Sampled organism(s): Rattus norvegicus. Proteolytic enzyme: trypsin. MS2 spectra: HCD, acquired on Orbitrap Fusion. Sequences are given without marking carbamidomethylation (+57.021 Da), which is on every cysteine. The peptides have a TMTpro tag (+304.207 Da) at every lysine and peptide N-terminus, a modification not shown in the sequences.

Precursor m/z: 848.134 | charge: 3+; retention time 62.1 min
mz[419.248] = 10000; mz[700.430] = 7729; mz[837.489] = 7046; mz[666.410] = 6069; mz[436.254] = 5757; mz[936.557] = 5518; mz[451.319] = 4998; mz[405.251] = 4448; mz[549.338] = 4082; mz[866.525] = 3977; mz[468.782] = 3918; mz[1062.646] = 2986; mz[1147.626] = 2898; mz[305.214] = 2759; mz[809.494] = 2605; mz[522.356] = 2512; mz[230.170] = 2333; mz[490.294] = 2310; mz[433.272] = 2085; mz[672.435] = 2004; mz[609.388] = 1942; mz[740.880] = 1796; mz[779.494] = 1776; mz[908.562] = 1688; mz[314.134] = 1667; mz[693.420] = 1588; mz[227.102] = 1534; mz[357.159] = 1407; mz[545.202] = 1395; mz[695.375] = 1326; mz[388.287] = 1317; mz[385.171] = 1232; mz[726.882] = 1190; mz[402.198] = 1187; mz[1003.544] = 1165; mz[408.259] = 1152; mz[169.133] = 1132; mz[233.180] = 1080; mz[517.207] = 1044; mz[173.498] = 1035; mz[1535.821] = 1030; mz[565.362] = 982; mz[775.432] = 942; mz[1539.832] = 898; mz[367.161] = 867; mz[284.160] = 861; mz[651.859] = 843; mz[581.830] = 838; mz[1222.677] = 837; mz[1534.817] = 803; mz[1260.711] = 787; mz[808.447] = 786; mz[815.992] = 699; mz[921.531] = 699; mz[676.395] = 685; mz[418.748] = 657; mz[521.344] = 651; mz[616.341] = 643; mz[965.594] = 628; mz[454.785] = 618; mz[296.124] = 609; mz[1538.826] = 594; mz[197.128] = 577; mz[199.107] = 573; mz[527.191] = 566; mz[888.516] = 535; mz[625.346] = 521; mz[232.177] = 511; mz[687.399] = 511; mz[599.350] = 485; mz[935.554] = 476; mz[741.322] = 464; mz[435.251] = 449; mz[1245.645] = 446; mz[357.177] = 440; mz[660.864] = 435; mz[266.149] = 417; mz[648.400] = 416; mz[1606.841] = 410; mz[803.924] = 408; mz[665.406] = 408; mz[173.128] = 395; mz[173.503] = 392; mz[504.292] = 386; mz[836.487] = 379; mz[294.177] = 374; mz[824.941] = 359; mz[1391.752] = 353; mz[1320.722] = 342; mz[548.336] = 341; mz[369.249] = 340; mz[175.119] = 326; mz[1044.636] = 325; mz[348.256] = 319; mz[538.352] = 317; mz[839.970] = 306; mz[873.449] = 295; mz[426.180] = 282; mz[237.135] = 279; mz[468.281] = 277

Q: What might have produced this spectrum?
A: QGPLHVPESACPVSLGSAK
Confidence: very high

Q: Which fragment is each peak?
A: 169.133 -> int VP-CO, 197.128 -> int VP, 199.107 -> int PE-CO, 227.102 -> int PE, 237.135 -> int HV, 266.149 -> int PVS-H2O, 284.160 -> int PVS, 296.124 -> int PES-H2O, 305.214 -> whole tag, 314.134 -> int PES, 357.159 -> int CPV, 385.171 -> int PESA, 419.248 -> b5^2, 433.272 -> b1, 451.319 -> y1, 468.782 -> b6^2, 490.294 -> b2, 522.356 -> y2, 545.202 -> int PESAC, 581.830 -> b8^2, 609.388 -> y3, 616.341 -> b9-H2O^2, 625.346 -> b9^2, 648.400 -> y4-H2O, 651.859 -> b10-H2O^2, 660.864 -> b10^2, 666.410 -> y4, 672.435 -> a4, 700.430 -> b4, 740.880 -> b11^2, 779.494 -> y5, 803.924 -> y13^2, 809.494 -> a5, 837.489 -> b5, 866.525 -> y6, 873.449 -> b14-H2O^2, 908.562 -> a6, 936.557 -> b6, 965.594 -> y7, 1044.636 -> y8-H2O, 1062.646 -> y8, 1222.677 -> y9, 1320.722 -> b10, 1606.841 -> y13
Looks chimeric with: MLPEIDQNK, 2+, precursor 848.48. Ions: 549.338 -> b2, 565.362 -> y2, 693.420 -> y3, 775.432 -> b4, 808.447 -> y4, 888.516 -> b5, 921.531 -> y5, 1003.544 -> b6, 1147.626 -> y7, 1245.645 -> b8, 1260.711 -> y8